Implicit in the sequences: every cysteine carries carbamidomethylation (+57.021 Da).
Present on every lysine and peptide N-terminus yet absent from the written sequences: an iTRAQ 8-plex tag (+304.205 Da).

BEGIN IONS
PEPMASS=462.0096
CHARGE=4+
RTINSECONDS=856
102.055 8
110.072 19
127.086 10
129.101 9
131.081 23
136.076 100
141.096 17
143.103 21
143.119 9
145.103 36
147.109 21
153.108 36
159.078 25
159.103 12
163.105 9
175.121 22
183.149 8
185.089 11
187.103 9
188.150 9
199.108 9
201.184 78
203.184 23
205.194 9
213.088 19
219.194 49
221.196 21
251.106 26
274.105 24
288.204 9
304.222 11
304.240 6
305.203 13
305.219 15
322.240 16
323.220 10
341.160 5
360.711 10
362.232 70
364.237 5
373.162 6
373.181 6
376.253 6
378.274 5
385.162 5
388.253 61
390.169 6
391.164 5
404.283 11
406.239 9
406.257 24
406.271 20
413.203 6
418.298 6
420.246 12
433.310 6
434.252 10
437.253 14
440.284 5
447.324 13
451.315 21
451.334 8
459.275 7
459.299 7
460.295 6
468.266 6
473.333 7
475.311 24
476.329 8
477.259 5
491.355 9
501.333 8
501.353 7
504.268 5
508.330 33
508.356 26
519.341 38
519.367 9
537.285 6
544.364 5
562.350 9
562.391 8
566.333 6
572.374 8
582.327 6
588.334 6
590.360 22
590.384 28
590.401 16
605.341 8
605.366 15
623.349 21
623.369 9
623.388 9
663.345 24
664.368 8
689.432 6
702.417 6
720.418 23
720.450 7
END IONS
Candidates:
  TLAVSAN(+0.98)YPDGK (85%)
  TLAVSANYPDGK selected as M+1 (10%)
The extra dalton could be deamidation or an isotope peak.
Mods: deamidation on N7
Chemical formula: C68[13C]14H133N19[15N]2O26
Precursor error: -2.6 ppm
Bonds covered: 8 of 11
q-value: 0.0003
Protein match: Legume lectin domain-containing protein (Ahy_A09g041451, A0A445BCT0)
Species: Arachis hypogaea
Order not fixed by the main ion series: S5-Y8
Annotated peaks (top candidate):
y1: 451.315
y2: 508.330
y3: 623.369
y4: 720.418
y4(2+): 360.711
b1: 406.257
b2: 519.341
b3: 590.384
b4: 689.432
y3-H2O: 605.341
y4-H2O: 702.417
b2-H2O: 501.333
b3-H2O: 572.374
a2: 491.355
a3: 562.391
Y immonium: 136.076

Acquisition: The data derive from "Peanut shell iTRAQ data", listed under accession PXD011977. The sample originates from Arachis hypogaea. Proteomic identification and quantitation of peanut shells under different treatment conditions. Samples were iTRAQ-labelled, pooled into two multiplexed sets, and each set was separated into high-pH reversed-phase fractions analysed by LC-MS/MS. The digestion used trypsin. Spectrometer: TripleTOF 5600.